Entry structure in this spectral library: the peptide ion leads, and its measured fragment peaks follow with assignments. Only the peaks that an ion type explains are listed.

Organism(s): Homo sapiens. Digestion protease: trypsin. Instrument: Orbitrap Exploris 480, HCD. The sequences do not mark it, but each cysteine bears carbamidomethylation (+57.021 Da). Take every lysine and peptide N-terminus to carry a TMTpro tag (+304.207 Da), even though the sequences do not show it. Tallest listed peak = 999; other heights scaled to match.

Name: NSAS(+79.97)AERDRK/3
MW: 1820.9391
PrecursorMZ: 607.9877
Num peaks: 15
305.215 151 whole tag
419.257 60 b1
439.779 72 y4++
451.320 287 y1
506.289 62 b2
539.819 57 y6++
559.277 107 b8-H3PO4++
574.331 52 y7-H3PO4++
575.328 999 precursor-H3PO4+++
577.327 68 b3
637.332 204 b9-H3PO4++
705.423 66 y3-NH3
846.427 64 b6-H3PO4
1117.555 78 b8-H3PO4
1386.680 50 y9-NH3
Est. probability: 99%

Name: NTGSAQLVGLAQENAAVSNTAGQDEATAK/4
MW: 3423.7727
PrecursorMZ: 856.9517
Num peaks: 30
186.087 105 NA internal
200.103 217 AQ internal
242.150 68 QL internal
257.124 85 NAA internal
305.214 172 whole tag
315.131 69 ENA internal
372.152 64 QEN internal
419.257 82 b1
451.320 900 y1
520.305 75 b2
522.357 674 y2
577.327 125 b3
623.406 665 y3
646.348 214 b4-H2O
664.359 354 b4
676.432 94 y4-H2O
694.442 352 y4
735.396 289 b5
805.476 76 y5-H2O
823.486 173 y5
835.463 95 a6
863.454 999 b6
938.511 219 y6
976.538 538 b7
1075.608 425 b8
1123.594 187 y8
1132.631 237 b9
1245.712 156 b10
1316.742 114 b11
1496.753 64 y12
Est. probability: 99%

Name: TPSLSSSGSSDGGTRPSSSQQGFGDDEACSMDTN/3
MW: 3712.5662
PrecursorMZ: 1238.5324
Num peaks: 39
216.098 84 y2-H2O
217.082 276 y2-NH3
219.080 72 SM internal
220.076 62 CS-CO internal
234.109 303 y2
245.078 68 DE internal
248.071 100 CS internal
305.215 135 whole tag
331.124 211 y3-H2O
348.124 67 MDT internal
361.101 63 CSM-H2O internal
378.267 153 a1
379.114 60 CSM internal
406.262 999 b1
435.154 145 FGDD internal
462.166 69 y4-H2O
480.176 72 y4
494.139 161 CSMD internal
590.349 227 b3
703.432 246 b4
727.240 63 y6
772.448 65 b5-H2O
790.466 107 b5
841.419 417 b15++
877.496 76 b6
933.465 63 b17++
964.527 67 b7
976.984 75 b18++
1020.493 60 b19++
1075.521 140 b20-H2O++
1084.522 312 b20++
1148.551 320 b21++
1177.068 269 b22++
1250.595 98 b23++
1251.107 172 b23++ M+1
1310.644 208 b11
1336.633 71 b25++
1394.132 90 b26++
1458.661 120 b27++
Est. probability: 99%